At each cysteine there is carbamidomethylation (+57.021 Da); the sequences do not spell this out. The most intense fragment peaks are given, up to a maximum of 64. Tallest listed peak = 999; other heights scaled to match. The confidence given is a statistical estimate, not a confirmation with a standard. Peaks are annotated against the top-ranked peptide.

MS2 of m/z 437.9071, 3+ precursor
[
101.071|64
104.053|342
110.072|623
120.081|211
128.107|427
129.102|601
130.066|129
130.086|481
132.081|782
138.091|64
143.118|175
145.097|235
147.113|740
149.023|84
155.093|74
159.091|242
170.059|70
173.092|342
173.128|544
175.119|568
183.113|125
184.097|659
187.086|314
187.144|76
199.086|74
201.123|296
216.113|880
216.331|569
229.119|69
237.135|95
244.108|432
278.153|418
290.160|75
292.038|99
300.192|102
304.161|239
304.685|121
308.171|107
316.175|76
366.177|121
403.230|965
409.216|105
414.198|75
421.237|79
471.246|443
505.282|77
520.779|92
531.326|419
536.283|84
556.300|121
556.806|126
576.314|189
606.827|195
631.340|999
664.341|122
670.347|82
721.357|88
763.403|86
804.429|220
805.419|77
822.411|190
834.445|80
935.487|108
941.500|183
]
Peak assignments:
y1+ +K	147.113
y2+ +M	278.153
y4+ +NI	505.282
y5+ +A	576.314
y6+ +K[Succinyl]	804.429
y7++ +H	471.246
y8++ +V	520.779
y9++ +A	556.300
y10++ +T	606.827
b2+ +VT	201.123
y1-H2O+	129.102
y1-NH3+	130.086
b2-H2O+	183.113
a2+	173.128
internal AVH	308.171
internal TAVH	409.216
internal K[Succinyl]AN	414.198
internal AVHK[Succinyl]	536.283
M immonium	104.053
H immonium	110.072
y9++ M+1	556.806
Likeliest peptide: VTAVHK[Succinyl]ANIMK, near certain
Formula: C57H98N16O17S | Theoretical neutral mass: 1310.7017 Da | Mass error: -1.7 ppm | Matched intensity: 35% | Cleavages seen: 9 of 10 | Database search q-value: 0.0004 | Order taken from the database: N8-I9

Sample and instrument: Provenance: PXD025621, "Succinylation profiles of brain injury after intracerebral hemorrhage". The sample was prepared from Mus musculus. Experimental condition: strain: C57BL/6; material: brain tissue; treatment: sham (saline injection); time: 3 days after surgery; extract: succinyllysine-enriched peptides. The peptides result from digestion with trypsin. Acquisition details: instrument Q Exactive HF, fragmentation HCD.